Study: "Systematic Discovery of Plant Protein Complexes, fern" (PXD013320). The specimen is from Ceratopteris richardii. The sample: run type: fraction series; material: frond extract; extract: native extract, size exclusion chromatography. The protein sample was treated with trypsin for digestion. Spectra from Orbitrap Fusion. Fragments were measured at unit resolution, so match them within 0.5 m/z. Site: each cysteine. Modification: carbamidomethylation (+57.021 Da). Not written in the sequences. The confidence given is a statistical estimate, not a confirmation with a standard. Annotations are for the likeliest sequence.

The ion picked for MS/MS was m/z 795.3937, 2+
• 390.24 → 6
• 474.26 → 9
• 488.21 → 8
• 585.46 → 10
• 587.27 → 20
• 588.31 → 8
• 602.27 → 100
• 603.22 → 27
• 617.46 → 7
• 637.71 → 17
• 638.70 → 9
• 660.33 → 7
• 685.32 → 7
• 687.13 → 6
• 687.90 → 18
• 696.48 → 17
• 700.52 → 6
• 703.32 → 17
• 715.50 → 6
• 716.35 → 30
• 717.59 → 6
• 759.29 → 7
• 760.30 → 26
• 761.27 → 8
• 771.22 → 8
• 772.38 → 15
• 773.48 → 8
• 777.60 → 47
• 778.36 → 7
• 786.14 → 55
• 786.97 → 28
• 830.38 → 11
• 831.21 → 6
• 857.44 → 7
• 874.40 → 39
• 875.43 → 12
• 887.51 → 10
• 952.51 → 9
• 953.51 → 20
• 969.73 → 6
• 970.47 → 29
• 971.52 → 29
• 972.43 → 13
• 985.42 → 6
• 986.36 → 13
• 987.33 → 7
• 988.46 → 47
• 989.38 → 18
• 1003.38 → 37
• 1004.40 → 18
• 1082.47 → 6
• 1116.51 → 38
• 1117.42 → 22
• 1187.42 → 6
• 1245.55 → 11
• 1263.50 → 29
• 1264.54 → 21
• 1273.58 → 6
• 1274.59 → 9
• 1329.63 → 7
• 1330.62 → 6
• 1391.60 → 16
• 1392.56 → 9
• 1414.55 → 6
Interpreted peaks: 390.24 is y3, 602.27 is y5, 703.32 is y6, 760.30 is y7, 874.40 is y8, 1003.38 is y9, 1116.51 is y10, 1263.50 is y11, 1391.60 is y13, 696.48 is y13²⁺, 474.26 is b5, 587.27 is b6, 716.35 is b7, 830.38 is b8, 887.51 is b9, 988.46 is b10, 1329.63 is b13, 488.21 is y4-NH3, 685.32 is y6-H2O, 857.44 is y8-NH3, 985.42 is y9-H2O, 986.36 is y9-NH3, 1245.55 is y11-H2O, 970.47 is b10-H2O, 971.52 is b10-NH3, 786.14 is prec-H2O²⁺, 588.31 is b6 M+1, 603.22 is y5 M+1, 761.27 is y7 M+1, 831.21 is b8 M+1, 875.43 is y8 M+1, 972.43 is b10-NH3 M+1, 987.33 is y9-NH3 M+1, 989.38 is b10 M+1, 1004.40 is y9 M+1, 1117.42 is y10 M+1, 1264.54 is y11 M+1, 1330.62 is b13 M+1, 1392.56 is y13 M+1
Assignment: VVGAFLENGTPDENK (confidence 0.99)
Modified residues: none
Formula: C69H108N18O25
Calculated monoisotopic mass: 1588.7733 Da
Share of listed intensity explained: 74%
Bonds covered: 10 of 14
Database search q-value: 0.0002
Protein's organism: Ceratopteris richardii
Neutral mass: 1588.773 Da